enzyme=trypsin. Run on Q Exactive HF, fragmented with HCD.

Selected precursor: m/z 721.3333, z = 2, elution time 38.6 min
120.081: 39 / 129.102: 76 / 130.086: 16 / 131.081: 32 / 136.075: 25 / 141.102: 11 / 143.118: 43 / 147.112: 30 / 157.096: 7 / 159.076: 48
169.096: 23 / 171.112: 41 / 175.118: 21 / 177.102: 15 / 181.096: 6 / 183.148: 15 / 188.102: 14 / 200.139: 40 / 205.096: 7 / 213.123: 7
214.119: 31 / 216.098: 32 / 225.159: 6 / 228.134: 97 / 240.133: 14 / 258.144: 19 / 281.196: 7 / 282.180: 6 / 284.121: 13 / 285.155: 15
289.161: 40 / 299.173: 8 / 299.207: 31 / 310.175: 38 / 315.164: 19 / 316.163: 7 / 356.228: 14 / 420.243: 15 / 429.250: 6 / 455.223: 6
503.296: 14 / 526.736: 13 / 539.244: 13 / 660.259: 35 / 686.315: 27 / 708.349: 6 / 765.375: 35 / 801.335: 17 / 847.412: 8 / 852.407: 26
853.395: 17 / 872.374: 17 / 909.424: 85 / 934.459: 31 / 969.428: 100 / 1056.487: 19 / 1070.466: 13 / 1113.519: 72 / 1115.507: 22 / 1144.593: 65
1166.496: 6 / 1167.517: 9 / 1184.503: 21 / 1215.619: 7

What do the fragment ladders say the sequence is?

The neutral mass of the precursor (m/z 721.3333, 2+) is 1440.652 Da.

Reading from the C-terminal end, the y series starts at water plus a proton (19.018):
y1 147.112: +128.094 = K
y2 310.175: +163.063 = Y
y4 539.244: +229.069 = a mass that would fit D + N
y5 686.315: +147.071 = F
y6 801.335: +115.020 = D
y7 872.374: +71.039 = A
y8 969.428: +97.054 = P
y9 1070.466: +101.038 = T
Subtract the last y ion from the whole peptide (MH+): 371.19 = a gap, left open

b series, reading in from the N-terminus, initial value a proton (1.007):
b2 159.076: +158.069 = a mass that would fit A + S, or G + T
b3 258.144: +99.068 = V

b 258.144 plus y 1070.466 differs from the neutral mass plus two protons by 114.06 = N

These singly charged ions give only part of the sequence: <gap 158.069>VNTPADF<gap 229.069>YK.

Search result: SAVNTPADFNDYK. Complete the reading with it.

158.069 = SA (calculated 158.069)
229.069 = ND (calculated 229.070)
Its calculated mass is 1440.652 Da, and the precursor gives 1440.652.

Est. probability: 99%
Fragment assignments:
147.11 → y1
310.18 → y2
539.24 → y4
686.32 → y5
801.34 → y6
872.37 → y7
969.43 → y8
1070.47 → y9
159.08 → b2
258.14 → b3
129.10 → y1-H2O
130.09 → y1-NH3
526.74 → y9-H2O 2+
1166.50 → y10-H2O
240.13 → b3-H2O
455.22 → b5-H2O
131.08 → a2
284.12 → internal-PAD
285.16 → internal-AVN
315.16 → internal-VNT
660.26 → internal-PADFND
120.08 → Imm-F
136.08 → Imm-Y